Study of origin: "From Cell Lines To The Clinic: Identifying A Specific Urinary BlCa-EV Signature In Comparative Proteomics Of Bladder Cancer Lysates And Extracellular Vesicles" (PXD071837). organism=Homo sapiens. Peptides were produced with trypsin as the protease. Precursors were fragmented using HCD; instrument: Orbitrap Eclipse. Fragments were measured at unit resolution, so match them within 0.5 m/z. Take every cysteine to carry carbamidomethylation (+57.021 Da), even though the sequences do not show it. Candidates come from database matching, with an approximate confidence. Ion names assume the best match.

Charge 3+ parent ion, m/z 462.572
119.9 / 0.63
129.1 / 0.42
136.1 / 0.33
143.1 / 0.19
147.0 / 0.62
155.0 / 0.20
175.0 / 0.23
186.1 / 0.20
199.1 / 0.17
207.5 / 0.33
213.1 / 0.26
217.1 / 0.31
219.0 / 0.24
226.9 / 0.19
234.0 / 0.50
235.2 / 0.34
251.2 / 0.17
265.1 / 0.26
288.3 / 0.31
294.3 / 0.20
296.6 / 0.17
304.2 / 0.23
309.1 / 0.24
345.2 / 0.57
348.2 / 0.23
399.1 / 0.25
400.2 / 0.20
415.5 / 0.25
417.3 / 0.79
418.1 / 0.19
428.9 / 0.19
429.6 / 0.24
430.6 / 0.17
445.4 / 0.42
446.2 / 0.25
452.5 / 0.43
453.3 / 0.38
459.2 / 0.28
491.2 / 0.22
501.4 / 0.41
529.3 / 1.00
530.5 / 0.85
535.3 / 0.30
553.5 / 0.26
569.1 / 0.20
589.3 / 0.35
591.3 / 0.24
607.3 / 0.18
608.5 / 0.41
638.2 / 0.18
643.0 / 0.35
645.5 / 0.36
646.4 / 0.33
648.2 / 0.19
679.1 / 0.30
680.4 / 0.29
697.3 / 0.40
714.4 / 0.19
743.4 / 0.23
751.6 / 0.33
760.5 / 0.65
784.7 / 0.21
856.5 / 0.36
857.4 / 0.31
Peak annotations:
529.3 → b5
417.3 → y3
760.5 → y6
345.2 → b3
645.5 → y5
856.5 → b8
643.0 → y11++
429.6 → y7++
304.2 → y2
428.9 → b8++
418.1 → y3 isotope
Sequence: TRSPSPDDILER
Estimated confidence: almost certain, 99%
Mods: none; Chemical formula: C57H96N18O22; Bond coverage: 8 of 11; Source protein: Serine/threonine-protein kinase PRP4 homolog (PRP4K, Q13523); Residues: 576-587; Protein's organism: Homo sapiens; Neutral mass: 1384.694 Da